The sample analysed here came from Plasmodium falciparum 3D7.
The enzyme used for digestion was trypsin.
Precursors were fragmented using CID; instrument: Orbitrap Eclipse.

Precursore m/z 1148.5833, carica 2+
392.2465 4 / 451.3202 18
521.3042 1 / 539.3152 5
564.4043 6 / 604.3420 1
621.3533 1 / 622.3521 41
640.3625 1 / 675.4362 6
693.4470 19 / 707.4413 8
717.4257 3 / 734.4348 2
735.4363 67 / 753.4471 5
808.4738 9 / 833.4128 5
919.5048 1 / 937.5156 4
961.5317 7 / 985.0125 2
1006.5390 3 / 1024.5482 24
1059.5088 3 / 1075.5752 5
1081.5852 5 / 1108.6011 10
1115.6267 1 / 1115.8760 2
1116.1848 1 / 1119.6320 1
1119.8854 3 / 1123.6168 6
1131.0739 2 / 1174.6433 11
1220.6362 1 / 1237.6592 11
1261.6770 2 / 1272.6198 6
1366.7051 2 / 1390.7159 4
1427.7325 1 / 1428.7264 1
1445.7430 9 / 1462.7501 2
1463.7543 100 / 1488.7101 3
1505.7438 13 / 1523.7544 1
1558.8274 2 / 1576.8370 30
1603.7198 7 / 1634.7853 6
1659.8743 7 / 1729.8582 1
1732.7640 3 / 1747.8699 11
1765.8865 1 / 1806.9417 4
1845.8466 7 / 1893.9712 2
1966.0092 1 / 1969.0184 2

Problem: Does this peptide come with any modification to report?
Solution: Yes, a TMTpro tag on the N-terminus, phosphorylation on T3 and a TMTpro tag on K14.

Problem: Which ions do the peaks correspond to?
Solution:
y1	451.3202
y2	564.4043
y3	693.4470
y4	808.4738
y5	937.5156
y6	1024.5482
y7	1123.6168
y8	1237.6592
y9	1366.7051
y10	1463.7543
y11	1576.8370
b1	392.2465
b2	539.3152
b4	833.4128
b6	1059.5088
b8	1272.6198
b11	1603.7198
b12	1732.7640
b13	1845.8466
y3-H2O	675.4362
y5-H2O	919.5048
y6-H2O	1006.5390
y8-NH3	1220.6362
y10-H2O	1445.7430
y11-H2O	1558.8274
y12-H3PO4	1659.8743
y13-H3PO4	1806.9417
b2-H2O	521.3042
b3-H3PO4	622.3521
b4-H3PO4	735.4363
b6-H3PO4	961.5317
b7-H3PO4	1075.5752
b8-H3PO4	1174.6433
b9-H3PO4	1261.6770
b10-H3PO4	1390.7159
b11-H3PO4	1505.7438
b12-H3PO4	1634.7853
b13-H3PO4	1747.8699

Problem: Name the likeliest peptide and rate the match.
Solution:
#1 [TMTpro]-SFT[Phospho]LPENVSEDEIK[TMTpro]: 0.99

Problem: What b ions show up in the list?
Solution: b1, b2, b4, b6, b8, b11, b12 and b13.

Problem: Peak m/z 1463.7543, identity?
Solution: Identity of m/z 1463.7543: y10 - the last 10 residues (PENVSEDEIK), charge 1+.

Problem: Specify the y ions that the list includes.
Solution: y1, y2, y3, y4, y5, y6, y7, y8, y9, y10 and y11.